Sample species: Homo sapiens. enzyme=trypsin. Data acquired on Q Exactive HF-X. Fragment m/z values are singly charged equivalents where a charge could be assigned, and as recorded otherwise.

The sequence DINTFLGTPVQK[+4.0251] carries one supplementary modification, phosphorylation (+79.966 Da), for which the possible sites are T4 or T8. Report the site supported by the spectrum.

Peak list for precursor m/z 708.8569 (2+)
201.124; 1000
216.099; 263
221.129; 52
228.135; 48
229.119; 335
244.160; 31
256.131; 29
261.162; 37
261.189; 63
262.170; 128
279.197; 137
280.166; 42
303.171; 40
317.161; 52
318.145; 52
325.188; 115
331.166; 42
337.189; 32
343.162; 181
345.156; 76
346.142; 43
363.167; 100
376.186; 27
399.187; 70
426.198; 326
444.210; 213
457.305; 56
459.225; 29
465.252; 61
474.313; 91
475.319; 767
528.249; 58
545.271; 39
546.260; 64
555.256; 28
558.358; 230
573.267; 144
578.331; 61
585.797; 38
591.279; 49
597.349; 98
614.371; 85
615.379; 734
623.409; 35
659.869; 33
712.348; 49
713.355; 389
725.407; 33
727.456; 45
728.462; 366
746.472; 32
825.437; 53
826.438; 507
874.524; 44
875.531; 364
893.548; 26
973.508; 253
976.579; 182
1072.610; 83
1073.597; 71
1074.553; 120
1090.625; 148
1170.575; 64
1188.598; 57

T8 bears the modification, and the peptide is DINTFLGT[+79.9663]PVQK[+4.0251]. y6 at 713.355, y7 at 826.438 and y8 at 973.508 can be explained by T8 but not by T4.

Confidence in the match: secure, 99%
Interpreted peaks: 201.124 -> a2 | 216.099 -> internal-NT | 228.135 -> internal-IN | 229.119 -> b2 | 261.162 -> internal-FL | 261.189 -> y2-H2O | 262.170 -> y2-NH3 | 279.197 -> y2 | 325.188 -> internal-PVQ | 343.162 -> b3 | 345.156 -> internal-NTF-H2O | 363.167 -> internal-NTF | 426.198 -> b4-H2O | 444.210 -> b4 | 457.305 -> y4-H2O | 475.319 -> y4 | 558.358 -> y5-H3PO4 | 573.267 -> b5-H2O | 585.797 -> y10-H2O^2 | 591.279 -> b5 | 615.379 -> y6-H3PO4 | 659.869 -> p-H3PO4^2 | 713.355 -> y6 | 728.462 -> y7-H3PO4 | 826.438 -> y7 | 875.531 -> y8-H3PO4 | 973.508 -> y8 | 976.579 -> y9-H3PO4 | 1074.553 -> y9 | 1090.625 -> y10-H3PO4 | 1188.598 -> y10